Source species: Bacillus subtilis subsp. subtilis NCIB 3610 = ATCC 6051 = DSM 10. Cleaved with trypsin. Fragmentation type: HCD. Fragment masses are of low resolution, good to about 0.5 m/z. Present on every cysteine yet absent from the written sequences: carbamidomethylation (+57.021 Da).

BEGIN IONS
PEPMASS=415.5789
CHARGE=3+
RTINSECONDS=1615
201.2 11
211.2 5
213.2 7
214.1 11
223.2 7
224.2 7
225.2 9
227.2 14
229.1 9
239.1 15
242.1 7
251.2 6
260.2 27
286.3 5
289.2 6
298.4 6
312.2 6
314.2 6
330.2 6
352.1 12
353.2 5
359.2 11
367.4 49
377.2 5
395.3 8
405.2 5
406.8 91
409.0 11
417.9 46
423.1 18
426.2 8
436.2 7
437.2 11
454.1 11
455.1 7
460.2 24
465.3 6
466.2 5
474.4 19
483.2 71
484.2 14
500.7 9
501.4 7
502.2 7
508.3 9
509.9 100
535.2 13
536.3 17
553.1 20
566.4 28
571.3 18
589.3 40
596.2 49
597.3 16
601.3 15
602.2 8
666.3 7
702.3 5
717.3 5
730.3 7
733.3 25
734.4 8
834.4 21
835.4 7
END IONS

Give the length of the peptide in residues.
The peptide is 11 residues long.

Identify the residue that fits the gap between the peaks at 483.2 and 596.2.
That is a gap of 113.0, so it matches leucine or isoleucine (L/I) (residue mass 113.1).

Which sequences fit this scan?
IIALTHIGHNR
Match confidence: 0.99

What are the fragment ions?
{"b2": 227.2, "y4++": 242.1, "y2": 289.2, "y6++": 367.4, "y7++": 417.9, "y3": 426.2, "y8++": 474.4, "y4": 483.2, "y4 13C": 484.2, "y9-H2O++": 500.7, "y9++": 509.9, "b10++": 536.3, "y10++": 566.4, "y5": 596.2, "y5 13C": 597.3, "y6": 733.3, "y6 13C": 734.4, "y7": 834.4, "y7 13C": 835.4}

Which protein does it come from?
Trifunctional nucleotide phosphoesterase protein YfkN (yfkN, O34313), residues 867 to 877.

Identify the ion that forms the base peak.
m/z 509.9 represents y9++, namely the last 9 residues (ALTHIGHNR), charge 2+.

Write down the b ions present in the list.
b2 and b10.

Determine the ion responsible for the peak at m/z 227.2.
Peak at m/z 227.2, assigned b2: the first 2 residues (II), charge 1+.